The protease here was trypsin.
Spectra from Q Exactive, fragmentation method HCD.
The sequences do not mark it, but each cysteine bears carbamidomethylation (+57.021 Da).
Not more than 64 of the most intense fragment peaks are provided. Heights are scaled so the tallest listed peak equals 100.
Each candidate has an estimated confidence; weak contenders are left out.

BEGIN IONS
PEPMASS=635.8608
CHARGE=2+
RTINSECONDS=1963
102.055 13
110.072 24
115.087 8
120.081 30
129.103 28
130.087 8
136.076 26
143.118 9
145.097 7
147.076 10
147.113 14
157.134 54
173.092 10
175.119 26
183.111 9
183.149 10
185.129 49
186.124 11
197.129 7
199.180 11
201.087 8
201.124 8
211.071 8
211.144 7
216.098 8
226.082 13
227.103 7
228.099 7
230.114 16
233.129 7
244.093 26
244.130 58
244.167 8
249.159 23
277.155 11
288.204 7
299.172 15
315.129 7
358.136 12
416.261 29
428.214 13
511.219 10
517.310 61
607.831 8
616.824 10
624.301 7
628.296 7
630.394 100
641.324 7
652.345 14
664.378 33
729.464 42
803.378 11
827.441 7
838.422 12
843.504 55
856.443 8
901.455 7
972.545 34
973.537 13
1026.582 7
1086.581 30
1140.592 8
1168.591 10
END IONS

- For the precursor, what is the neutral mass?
  A neutral mass of 1269.707 Da follows from (m/z − 1.00728) × 2.

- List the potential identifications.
  LANENVLTGALR (0.99)

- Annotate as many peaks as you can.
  {"102.06": "E immonium", "157.13": "a2", "175.12": "y1", "185.13": "b2", "216.10": "internal NE-28", "226.08": "internal NE-18", "230.11": "internal TGA", "244.09": "internal NE", "288.20": "y2", "299.17": "b3", "315.13": "internal ANE", "358.14": "internal NEN", "416.26": "y4", "428.21": "b4", "517.31": "y5", "624.30": "b6-17", "630.39": "y6", "641.32": "b6", "729.46": "y7", "843.50": "y8", "972.55": "y9", "1086.58": "y10", "1140.59": "y11-17"}